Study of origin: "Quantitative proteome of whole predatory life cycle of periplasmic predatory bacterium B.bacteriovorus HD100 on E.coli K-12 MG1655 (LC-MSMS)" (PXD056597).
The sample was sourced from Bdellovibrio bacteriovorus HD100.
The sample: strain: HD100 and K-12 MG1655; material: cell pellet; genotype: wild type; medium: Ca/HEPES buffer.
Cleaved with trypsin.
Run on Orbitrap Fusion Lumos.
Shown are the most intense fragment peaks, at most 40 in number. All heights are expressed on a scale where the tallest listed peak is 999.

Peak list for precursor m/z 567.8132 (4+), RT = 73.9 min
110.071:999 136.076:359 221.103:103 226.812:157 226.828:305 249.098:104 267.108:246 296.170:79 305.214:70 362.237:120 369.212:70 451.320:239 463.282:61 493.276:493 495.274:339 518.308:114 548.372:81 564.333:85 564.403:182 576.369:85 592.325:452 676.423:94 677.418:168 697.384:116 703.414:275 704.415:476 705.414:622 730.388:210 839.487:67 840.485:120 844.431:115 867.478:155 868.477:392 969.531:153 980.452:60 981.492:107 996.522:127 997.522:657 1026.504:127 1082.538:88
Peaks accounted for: 518.308: y4; 730.388: y6 +PD; 844.431: y7 +N; 981.492: y8 +H; 1082.538: y9 +T; 463.282: b2 +(tmtpro)-AS; 592.325: b3 +E; 705.414: b4 +I; 564.333: a3; 677.418: a4; 369.212: int PSIA; 110.071: imm H; 305.214: intact tag
Rank 1: (tmtpro)-ASEIPSIAITHNPDVFPR
How sure: very likely, 90%
Competing matches: none in contention
Mods: a TMTpro tag on the N-terminus; Formula: C96[13C]7H163N25[15N]2O30; Calculated monoisotopic mass: 2267.2235 Da; Precursor error: +0.1 ppm; Bonds covered: 8 of 17; Measured neutral mass: 2267.224 Da; Residues whose order the peaks leave open: A1-S2, P5-I9, P13-D14, V15-R18